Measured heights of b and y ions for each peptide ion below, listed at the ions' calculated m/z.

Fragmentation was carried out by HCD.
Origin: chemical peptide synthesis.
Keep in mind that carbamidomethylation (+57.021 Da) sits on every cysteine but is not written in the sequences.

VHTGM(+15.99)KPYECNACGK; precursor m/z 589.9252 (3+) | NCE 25
204.134	2	y2
237.135	48	b2
338.182	6	b3
549.721	8	y9^2
613.768	2	y10^2
709.276	4	y6
715.797	15	y12^2
766.321	100	y13^2
838.318	2	y7
1098.434	6	y9

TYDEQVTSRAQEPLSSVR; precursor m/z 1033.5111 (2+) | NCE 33
175.119	29	y1
274.187	3	y2
361.219	2	y3
448.251	2	y4
509.188	3	b4
615.333	3	y11^2
637.246	3	b5
658.388	50	y6
736.315	8	b6
779.421	28	y14^2
787.431	6	y7
843.942	100	y15^2
901.456	10	y16^2
915.489	6	y8
986.527	15	y9
1080.496	6	b9
1279.591	6	b11
1408.634	22	b12

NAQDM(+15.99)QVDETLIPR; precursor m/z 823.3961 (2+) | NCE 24
175.119	2	y1
186.087	4	b2
272.172	100	y2
314.146	9	b3
385.256	20	y3
429.173	4	b4
498.340	5	y4
576.208	3	b5
599.388	9	y5
609.313	2	y10^2
704.267	5	b6
728.430	7	y6
730.856	17	y12^2
766.375	5	y13^2
803.335	7	b7
843.457	24	y7
918.362	2	b8
942.525	12	y8
1047.405	3	b9
1070.584	9	y9
1148.452	2	b10
1217.620	7	y10
1261.536	6	b11
1332.646	18	y11
1374.621	12	b12
1460.705	2	y12

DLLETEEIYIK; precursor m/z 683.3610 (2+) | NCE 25
147.113	13	y1
229.118	87	b2
260.197	7	y2
342.202	35	b3
423.260	18	y3
448.242	2	y7^2
471.245	14	b4
536.344	7	y4
569.306	26	y9^2
572.293	4	b5
625.848	1	y10^2
665.387	12	y5
701.335	2	b6
794.429	23	y6
830.378	4	b7
895.477	91	y7
943.462	4	b8
1024.520	100	y8
1106.525	3	b9
1137.604	56	y9
1219.609	1	b10

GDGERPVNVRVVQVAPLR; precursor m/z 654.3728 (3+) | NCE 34
173.056	7	b2
175.119	53	y1
385.256	7	y3
456.293	12	y4
515.221	7	b5
540.781	12	b10^2
555.361	14	y5
568.867	5	y10^2
590.315	5	b11^2
625.888	7	y11^2
639.849	5	b12^2
675.422	5	y12^2
683.420	16	y6
703.879	16	b13^2
711.342	5	b7
723.949	100	y13^2
753.413	16	b14^2
782.488	16	y7
788.931	37	b15^2
825.385	9	b8
837.458	5	b16^2
881.557	14	y8
894.000	28	b17^2
924.453	5	b9

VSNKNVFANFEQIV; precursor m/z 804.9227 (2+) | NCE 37
118.086	38	y1
187.108	29	b2
231.170	76	y2
301.151	11	b3
359.229	7	y3
395.216	8	b7^2
429.246	32	b4
430.735	10	b8^2
487.756	26	b9^2
543.289	97	b5
561.291	40	b10^2
642.357	100	b6
755.388	8	y13^2
789.425	50	b7
860.462	55	b8
974.505	69	b9
1121.574	13	b10
1250.616	13	b11
1378.675	6	b12